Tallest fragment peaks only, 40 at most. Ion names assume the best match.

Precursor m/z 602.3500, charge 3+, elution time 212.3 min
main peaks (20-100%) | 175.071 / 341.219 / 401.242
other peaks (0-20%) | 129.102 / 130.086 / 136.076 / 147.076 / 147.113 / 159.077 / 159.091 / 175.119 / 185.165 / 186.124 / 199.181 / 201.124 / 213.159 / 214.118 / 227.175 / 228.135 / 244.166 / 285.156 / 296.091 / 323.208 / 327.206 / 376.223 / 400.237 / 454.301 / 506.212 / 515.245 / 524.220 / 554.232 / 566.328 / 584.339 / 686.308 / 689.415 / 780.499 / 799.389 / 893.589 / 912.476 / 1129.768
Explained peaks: 129.10 y1-18 | 130.09 y1-17 | 147.11 y1 | 159.08 a2 | 185.17 internal VL-28 | 186.12 internal NV-28 | 199.18 internal IL-28 | 213.16 internal VL | 214.12 internal NV | 227.18 internal IL | 228.14 internal NL | 244.17 y2 | 285.16 internal NLG | 323.21 y3-18 | 341.22 y3 | 454.30 y4 | 515.25 b5 | 686.31 b7 | 780.50 y7 | 799.39 b8 | 893.59 y8 | 912.48 b9
Sequence: ADTNLGNILLNVLIPPK
Estimated probability: 0.90
Modified residues: none
Elemental formula: C82H141N21O24
Calculated mass: 1804.0458 Da
Explained intensity: 57%
Cleavages seen: 9 of 16
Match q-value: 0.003
From protein: Nuclear pore complex protein Nup50 (NUP50, H0ZNQ1)
Residues: 394-410
Species: Taeniopygia guttata

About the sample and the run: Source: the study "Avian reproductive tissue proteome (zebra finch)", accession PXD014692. Source organism: Taeniopygia guttata. Gonads dounced in RIPA buffer, 150 µg protein run on NuPAGE gel, 4 molecular-weight fractions per sample, in-gel trypsin digestion, StageTip desalting; EASY-nLC 1200 C18 215-min gradient, Q Exactive HF Top20 DDA, MaxQuant LFQ. Sample details: run type: fraction series; extract: RIPA buffer protein extract, SDS-PAGE in-gel tryptic digest. Cleavage enzyme: trypsin. Fragmentation used: HCD.